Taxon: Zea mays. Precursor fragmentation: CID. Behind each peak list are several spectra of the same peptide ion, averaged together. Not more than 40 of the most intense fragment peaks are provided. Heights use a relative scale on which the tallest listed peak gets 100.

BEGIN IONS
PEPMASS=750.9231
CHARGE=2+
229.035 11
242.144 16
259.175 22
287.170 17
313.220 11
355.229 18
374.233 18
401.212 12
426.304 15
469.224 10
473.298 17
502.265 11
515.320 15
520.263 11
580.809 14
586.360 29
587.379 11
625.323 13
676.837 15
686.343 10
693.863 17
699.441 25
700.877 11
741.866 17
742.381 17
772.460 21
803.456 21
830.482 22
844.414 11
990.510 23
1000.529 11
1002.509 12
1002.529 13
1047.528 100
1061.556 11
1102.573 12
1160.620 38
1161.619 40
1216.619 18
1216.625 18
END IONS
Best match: VAAVLGC(cam)MLALLNR
Certainty: 99%
Modified residues: carbamidomethylation on C7
Calculated monoisotopic mass: 1499.8316 Da
Share of listed intensity explained: 45%
Bond coverage: 8 of 13
Stretches of unproven order: V1-A3, L11-R14
Peaks accounted for: 1047.53 (y9); 1161.62 (y10 13C); 1160.62 (y10); 586.36 (y5); 699.44 (y6); 990.51 (y8); 830.48 (y7); 355.23 (int(AAVL)); 242.14 (b3); 515.32 (y4); 580.81 (y10^2)